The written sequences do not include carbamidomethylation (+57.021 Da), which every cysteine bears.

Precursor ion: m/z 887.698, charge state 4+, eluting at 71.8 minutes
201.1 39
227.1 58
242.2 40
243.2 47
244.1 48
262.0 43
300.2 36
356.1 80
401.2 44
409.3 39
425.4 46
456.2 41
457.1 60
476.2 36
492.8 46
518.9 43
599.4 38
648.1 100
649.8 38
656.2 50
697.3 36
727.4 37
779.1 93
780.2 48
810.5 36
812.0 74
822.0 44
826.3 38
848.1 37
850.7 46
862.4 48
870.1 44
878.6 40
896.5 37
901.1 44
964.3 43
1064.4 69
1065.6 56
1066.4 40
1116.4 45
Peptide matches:
- CNPVLLEPIMKVEVVIPEEYMGDIMGDITSR [90%]
Modified residues: only the fixed ones; Formula: C155H255N37O49S4; Calculated mass: 3546.7482 Da; Matched intensity: 31%; Bond coverage: 8 of 30; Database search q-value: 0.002; Protein match: Elongation factor G (fusA, P80868); Taxon: Bacillus subtilis
What each peak is:
- 262.0: y2
- 476.2: y4
- 648.1: y6
- 697.3: b6
- 779.1: y7
- 780.2: y7 iso1
- 812.0: b14^2+
- 826.3: b7
- 1064.4: y10
- 1065.6: y10 iso1

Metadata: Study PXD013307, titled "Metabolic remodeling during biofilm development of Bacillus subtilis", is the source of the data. The sample under study is from Bacillus subtilis subsp. subtilis NCIB 3610 = ATCC 6051 = DSM 10. Experimental condition: strain: NCIB 3610; material: pellicle biofilm cells; time: 28 h. The peptides result from digestion with trypsin. Tandem mass spectra were obtained by HCD. Fragment tolerance: 0.5 m/z.